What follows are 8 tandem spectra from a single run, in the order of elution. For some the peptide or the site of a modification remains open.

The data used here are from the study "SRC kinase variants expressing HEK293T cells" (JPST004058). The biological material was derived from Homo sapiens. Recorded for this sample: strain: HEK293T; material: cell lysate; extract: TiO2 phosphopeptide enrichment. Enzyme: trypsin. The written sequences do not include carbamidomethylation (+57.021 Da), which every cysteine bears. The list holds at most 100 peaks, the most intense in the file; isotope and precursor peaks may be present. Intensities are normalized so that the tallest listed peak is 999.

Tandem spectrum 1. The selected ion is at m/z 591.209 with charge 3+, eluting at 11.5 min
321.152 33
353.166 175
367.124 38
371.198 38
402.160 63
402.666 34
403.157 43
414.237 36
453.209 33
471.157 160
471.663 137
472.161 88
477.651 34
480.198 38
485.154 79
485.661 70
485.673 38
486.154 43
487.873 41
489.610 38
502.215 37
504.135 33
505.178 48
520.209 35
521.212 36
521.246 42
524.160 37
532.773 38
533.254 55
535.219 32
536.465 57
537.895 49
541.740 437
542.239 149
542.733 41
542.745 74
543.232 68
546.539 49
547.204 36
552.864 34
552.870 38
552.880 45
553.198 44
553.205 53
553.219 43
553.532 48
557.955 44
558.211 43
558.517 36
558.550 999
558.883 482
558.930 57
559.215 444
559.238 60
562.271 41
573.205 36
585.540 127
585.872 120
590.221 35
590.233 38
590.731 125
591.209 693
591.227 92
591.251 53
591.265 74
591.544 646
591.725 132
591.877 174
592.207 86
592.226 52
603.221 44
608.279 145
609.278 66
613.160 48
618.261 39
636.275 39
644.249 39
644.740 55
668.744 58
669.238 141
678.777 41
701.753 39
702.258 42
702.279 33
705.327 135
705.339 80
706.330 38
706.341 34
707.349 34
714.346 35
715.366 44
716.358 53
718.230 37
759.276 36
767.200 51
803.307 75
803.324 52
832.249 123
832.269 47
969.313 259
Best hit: DRDY(+79.97)SDHPSGGS(+79.97)YR
ID confidence: 0.98
Peaks accounted for: y2-NH3 at 321.152, y7-H3PO4 2+ at 353.166, y7 2+ at 402.160, y7 2+ M+1 at 402.666, b7 2+ at 485.154, y3 at 505.178, y5-H3PO4 at 521.246, y13 3+ at 552.864, y13 3+ M+1 at 553.198, y13 3+ M+2 at 553.532, parent-H3PO4 3+ at 558.550, parent-H3PO4 3+ M+1 at 558.883, parent-H3PO4 3+ M+2 at 559.215, parent-NH3 3+ at 585.540, parent-NH3 3+ M+1 at 585.872, parent 3+ at 591.209, y6-H3PO4 at 608.279, y6-H3PO4 M+1 at 609.278, b4-NH3 at 613.160, y11-H3PO4 2+ at 644.249, b12-H3PO4 2+ at 668.744, y12-H3PO4 2+ at 701.753, y12-H3PO4 2+ M+1 at 702.258, y7-H3PO4 at 705.327, y7-H3PO4 M+1 at 706.330, y7 at 803.307, b6 at 832.249, b7 at 969.313

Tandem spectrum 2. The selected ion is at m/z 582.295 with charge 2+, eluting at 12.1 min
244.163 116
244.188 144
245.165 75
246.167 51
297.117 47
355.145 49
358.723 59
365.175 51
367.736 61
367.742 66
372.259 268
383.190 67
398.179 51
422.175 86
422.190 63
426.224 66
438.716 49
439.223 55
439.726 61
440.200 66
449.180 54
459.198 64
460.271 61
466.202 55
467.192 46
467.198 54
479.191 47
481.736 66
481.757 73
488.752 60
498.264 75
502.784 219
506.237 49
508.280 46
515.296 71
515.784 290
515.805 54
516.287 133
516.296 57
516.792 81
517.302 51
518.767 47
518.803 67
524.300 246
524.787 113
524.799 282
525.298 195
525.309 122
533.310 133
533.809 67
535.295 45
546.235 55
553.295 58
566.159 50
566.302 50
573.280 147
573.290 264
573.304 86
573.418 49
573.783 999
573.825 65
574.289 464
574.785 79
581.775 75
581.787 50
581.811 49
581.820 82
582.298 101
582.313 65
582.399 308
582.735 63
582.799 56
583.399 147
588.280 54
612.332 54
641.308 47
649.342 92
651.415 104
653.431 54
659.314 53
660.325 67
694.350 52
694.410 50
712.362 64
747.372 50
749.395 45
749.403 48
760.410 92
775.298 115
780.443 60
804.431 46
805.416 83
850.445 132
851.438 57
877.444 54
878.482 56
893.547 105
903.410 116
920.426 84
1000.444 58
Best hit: QGQTS(+79.97)PIKPK
ID confidence: 0.90
Peaks accounted for: y2 at 244.163, b3-NH3 at 297.117, y3 at 372.259, int. TS(+79.97)PI at 479.191, int. S(+79.97)PIK at 506.237, parent-H3PO4 2+ at 533.310, parent-H3PO4 2+ M+1 at 533.809, parent-H2O 2+ at 573.290, parent-NH3 2+ at 573.783, parent-NH3 2+ M+1 at 574.289, parent 2+ at 582.298, y6-H3PO4 at 651.415, b7-H3PO4 at 694.350, y6 at 749.395, b7-NH3 at 775.298, y7 at 850.445, b8-NH3 at 903.410, b8 at 920.426, b9-NH3 at 1000.444

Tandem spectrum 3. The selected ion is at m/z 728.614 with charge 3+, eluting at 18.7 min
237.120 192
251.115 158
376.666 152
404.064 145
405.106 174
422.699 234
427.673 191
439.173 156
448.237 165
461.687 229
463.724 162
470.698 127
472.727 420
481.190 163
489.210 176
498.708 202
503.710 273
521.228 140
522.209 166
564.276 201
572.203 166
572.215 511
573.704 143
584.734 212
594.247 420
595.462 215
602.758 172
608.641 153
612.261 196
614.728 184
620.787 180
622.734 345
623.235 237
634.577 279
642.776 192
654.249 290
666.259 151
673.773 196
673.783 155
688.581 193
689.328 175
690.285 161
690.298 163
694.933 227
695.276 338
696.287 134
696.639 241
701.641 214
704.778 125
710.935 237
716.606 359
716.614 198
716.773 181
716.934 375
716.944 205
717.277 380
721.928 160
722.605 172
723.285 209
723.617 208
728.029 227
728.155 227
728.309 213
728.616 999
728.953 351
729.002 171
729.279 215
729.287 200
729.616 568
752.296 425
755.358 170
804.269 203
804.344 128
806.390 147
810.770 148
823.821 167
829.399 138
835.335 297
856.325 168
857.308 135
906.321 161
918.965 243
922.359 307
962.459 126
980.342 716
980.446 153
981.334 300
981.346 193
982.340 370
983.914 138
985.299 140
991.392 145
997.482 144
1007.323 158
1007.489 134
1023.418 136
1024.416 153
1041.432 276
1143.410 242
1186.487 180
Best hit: TTRT(+79.97)PDTSTYCY(+79.97)ETAEK
ID confidence: 0.55
Also possible: TT(+79.97)RTPDTSTYCY(+79.97)ETAEK [0.25]; T(+79.97)TRTPDTSTYCY(+79.97)ETAEK [0.10]
Peaks accounted for (top candidate): int. TRT(+79.97) at 439.173, y4 at 448.237, b8-H2O 2+ at 461.687, b8 2+ at 470.698, b4-H2O at 522.209, y8 2+ at 572.203, b10-NH3 2+ at 594.247, b10 2+ at 602.758, y9 2+ at 622.734, y9 2+ M+1 at 623.235, y10 2+ at 666.259, y16 3+ at 694.933, y11 2+ at 716.773, parent-H2O 3+ at 722.605, parent 3+ at 728.616, parent 3+ M+1 at 728.953, parent 3+ M+2 at 729.287, b6 at 752.296, b7-H3PO4 at 755.358, b12 2+ at 804.269, b7-H2O at 835.335, b8-H2O at 922.359, y7 at 980.342, y7 M+1 at 981.346, b9-H2O at 1023.418, b9-NH3 at 1024.416, b9 at 1041.432, y8 at 1143.410, b10-H2O at 1186.487

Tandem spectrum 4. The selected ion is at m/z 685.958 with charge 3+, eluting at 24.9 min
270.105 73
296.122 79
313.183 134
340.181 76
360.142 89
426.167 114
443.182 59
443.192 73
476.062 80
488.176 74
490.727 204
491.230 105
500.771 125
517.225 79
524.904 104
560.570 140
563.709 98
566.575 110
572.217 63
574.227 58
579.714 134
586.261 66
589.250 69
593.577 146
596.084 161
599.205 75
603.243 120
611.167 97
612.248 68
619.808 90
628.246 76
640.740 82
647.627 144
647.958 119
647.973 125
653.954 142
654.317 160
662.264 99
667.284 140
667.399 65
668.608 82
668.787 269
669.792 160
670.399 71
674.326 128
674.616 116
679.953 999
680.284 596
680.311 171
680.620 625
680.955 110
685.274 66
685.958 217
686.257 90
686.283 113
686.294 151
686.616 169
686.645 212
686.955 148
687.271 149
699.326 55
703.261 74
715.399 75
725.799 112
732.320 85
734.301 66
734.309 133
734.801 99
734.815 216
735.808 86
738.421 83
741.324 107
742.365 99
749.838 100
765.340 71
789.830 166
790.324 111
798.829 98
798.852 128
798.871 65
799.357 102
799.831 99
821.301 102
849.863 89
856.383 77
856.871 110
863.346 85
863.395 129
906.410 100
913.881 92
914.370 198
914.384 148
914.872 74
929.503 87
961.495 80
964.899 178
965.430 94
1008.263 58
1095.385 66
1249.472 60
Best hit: QTETEMLY(+79.97)GSAPRT(+79.97)PSK
ID confidence: 0.50
Also possible: QTETEMLY(+79.97)GSAPRTPS(+79.97)K [0.50]
Peaks accounted for (top candidate): y3-H2O at 313.183, int. ETE at 360.142, b4-NH3 at 443.182, y9 2+ at 490.727, y9 2+ M+1 at 491.230, y14 3+ at 566.575, b5-NH3 at 572.217, b5 at 589.250, y10-H2O 2+ at 603.243, y10 2+ at 612.248, y11-H3PO4 2+ at 619.808, y6-H3PO4 at 667.399, y11 2+ at 668.787, parent-H2O 3+ at 679.953, parent-H2O 3+ M+1 at 680.284, parent-H2O 3+ M+2 at 680.620, parent-H2O 3+ M+3 at 680.955, parent 3+ at 685.958, parent 3+ M+1 at 686.294, b6-NH3 at 703.261, y12-NH3 2+ at 725.799, y12 2+ at 734.309, y12 2+ M+1 at 734.815, y7-H3PO4 at 738.421, y13-H3PO4 2+ at 749.838, y13-H2O 2+ at 789.830, y13 2+ at 798.829, b14 2+ at 863.346, y8-NH3 at 906.410, y15 2+ at 913.881, y15 2+ M+1 at 914.384

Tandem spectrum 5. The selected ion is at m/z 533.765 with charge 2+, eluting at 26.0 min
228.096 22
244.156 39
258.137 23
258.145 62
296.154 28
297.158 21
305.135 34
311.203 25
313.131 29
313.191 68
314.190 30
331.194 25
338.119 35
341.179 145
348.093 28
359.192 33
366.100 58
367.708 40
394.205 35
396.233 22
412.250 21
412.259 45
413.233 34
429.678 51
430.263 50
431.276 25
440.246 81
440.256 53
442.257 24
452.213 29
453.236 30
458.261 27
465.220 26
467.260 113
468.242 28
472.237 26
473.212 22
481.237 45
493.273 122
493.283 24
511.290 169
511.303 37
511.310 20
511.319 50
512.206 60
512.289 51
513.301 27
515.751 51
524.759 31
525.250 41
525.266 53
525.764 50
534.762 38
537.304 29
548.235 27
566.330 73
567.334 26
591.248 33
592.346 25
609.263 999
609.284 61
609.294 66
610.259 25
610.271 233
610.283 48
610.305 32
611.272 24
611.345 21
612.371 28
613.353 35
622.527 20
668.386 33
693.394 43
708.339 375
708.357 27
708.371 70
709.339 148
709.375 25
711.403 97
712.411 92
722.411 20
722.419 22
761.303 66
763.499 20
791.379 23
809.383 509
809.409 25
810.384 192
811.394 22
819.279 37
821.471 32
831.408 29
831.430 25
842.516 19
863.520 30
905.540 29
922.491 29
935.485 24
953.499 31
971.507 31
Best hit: SGLTVPTS(+79.97)PK
ID confidence: 0.90
Also possible: SGLTVPT(+79.97)SPK [0.05]
Peaks accounted for (top candidate): b3 at 258.145, y5 2+ at 305.135, y3-H3PO4 at 313.191, b4-H2O at 341.179, b4 at 359.192, a5 at 430.263, b5-H2O at 440.246, b5 at 458.261, y9-H2O 2+ at 481.237, y5-H3PO4 at 511.290, y4 at 512.206, parent-H2O 2+ at 524.759, parent-NH3 2+ at 525.250, b6-H2O at 537.304, y5-H2O at 591.248, y5 at 609.263, y6 at 708.339, y6 M+1 at 709.339, y7-H3PO4 at 711.403, y7-H2O at 791.379, y7 at 809.383, y7 M+1 at 810.384, y7 M+2 at 811.394

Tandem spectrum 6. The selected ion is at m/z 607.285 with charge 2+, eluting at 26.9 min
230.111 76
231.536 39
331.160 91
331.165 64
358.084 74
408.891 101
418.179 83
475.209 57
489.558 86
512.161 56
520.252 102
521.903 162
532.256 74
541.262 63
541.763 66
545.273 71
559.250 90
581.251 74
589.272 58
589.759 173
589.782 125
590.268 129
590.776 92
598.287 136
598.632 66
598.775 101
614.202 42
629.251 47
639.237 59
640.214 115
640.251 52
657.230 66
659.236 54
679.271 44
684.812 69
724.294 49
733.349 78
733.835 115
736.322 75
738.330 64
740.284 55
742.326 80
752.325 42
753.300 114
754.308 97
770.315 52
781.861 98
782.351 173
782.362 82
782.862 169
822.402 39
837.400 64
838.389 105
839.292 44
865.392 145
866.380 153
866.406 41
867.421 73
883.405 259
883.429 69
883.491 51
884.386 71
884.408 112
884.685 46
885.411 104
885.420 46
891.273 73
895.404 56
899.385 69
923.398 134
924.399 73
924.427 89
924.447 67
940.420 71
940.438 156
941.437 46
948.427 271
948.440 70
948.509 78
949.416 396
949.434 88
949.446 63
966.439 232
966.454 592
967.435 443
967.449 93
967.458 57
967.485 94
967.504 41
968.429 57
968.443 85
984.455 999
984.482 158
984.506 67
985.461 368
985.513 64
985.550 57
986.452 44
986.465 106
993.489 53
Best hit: QTTITS(+79.97)HFAK
ID confidence: 0.60
Also possible: QTTIT(+79.97)SHFAK [0.25]
Peaks accounted for (top candidate): b2 at 230.111, b3 at 331.160, parent-H2O 2+ at 598.287, parent-NH3 2+ at 598.775, y6-H2O at 752.325, y6-NH3 at 753.300, y6-NH3 M+1 at 754.308, y6 at 770.315, y7-H2O at 865.392, y7-NH3 at 866.380, y7 at 883.405, y8-H2O at 966.439, y8-NH3 at 967.435, y8-H2O M+1 at 967.449, y8 at 984.455, y8 M+1 at 985.461

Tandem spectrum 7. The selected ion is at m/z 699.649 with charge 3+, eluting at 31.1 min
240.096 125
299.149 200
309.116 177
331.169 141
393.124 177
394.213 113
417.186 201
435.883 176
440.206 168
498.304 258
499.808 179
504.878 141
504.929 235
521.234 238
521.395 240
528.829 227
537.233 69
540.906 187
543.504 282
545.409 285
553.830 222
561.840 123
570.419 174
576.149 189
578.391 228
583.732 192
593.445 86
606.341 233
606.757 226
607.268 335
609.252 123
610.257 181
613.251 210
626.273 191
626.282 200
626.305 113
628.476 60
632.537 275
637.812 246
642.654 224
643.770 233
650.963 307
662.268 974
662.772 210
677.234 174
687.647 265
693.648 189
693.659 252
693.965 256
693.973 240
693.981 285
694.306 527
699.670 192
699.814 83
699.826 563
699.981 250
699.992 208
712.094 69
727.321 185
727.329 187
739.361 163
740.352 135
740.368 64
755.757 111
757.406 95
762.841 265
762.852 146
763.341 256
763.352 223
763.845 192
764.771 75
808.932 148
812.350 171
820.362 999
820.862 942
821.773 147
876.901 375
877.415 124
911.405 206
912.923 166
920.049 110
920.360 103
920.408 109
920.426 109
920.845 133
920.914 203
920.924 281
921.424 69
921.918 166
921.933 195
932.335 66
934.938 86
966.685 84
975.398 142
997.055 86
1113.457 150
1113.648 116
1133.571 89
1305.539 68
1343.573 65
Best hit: EQSLDALQTHY(+79.97)DELQAR
ID confidence: 0.90
Peaks accounted for: b2-H2O at 240.096, y9 2+ at 606.757, b6-H2O at 626.282, y10-NH3 2+ at 662.268, y10-NH3 2+ M+1 at 662.772, parent-H2O 3+ at 693.648, parent-NH3 3+ at 693.973, parent-NH3 3+ M+1 at 694.306, y11 2+ at 727.329, b7-H2O at 739.361, b7-NH3 at 740.352, b7-H2O M+1 at 740.368, y12 2+ at 762.841, y12 2+ M+1 at 763.341, y12 2+ M+2 at 763.845, y13 2+ at 820.362, y13 2+ M+1 at 820.862, y14 2+ at 876.901, y15-H2O 2+ at 911.405, y15 2+ at 920.426

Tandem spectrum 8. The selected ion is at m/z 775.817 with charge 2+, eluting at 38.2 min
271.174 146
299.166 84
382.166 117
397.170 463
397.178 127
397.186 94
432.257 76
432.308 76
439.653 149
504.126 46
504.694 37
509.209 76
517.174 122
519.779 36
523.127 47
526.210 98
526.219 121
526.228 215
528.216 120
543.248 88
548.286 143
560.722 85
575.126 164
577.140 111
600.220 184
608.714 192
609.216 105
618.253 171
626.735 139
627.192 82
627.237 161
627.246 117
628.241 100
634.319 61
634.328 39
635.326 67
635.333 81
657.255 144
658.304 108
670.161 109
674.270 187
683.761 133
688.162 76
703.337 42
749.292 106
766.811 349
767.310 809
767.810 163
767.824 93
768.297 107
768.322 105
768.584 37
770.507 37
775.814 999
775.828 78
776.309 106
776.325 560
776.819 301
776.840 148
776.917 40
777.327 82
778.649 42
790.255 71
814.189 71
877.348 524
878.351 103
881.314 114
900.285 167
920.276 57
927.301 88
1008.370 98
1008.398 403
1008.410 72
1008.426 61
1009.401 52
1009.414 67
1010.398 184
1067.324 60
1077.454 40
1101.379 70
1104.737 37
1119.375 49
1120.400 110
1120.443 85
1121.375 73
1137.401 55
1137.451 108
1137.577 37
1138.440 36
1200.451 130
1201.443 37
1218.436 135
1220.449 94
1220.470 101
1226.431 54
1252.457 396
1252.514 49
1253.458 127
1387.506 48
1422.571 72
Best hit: QGLDEMY(+79.97)SDVWK
ID confidence: 0.99
Peaks accounted for: a3 at 271.174, b3 at 299.166, b4-NH3 at 397.170, y3 at 432.257, y7 2+ at 504.694, b5-NH3 at 526.210, b5 at 543.248, y9 2+ at 626.735, y9 2+ M+1 at 627.237, y5 at 634.319, b6-NH3 at 657.255, b6 at 674.270, parent-H2O 2+ at 766.811, parent-NH3 2+ at 767.310, parent-NH3 2+ M+1 at 767.810, parent 2+ at 775.814, parent 2+ M+1 at 776.309, y6 at 877.348, y6 M+1 at 878.351, b7-NH3 at 900.285, y7 at 1008.398, y7 M+1 at 1009.401, b9-H2O at 1101.379, b9 at 1119.375, y8-NH3 at 1120.400, y8 at 1137.451, b10-H2O at 1200.451, b10 at 1218.436, y9 at 1252.457, y9 M+1 at 1253.458, b11-NH3 at 1387.506, y11 at 1422.571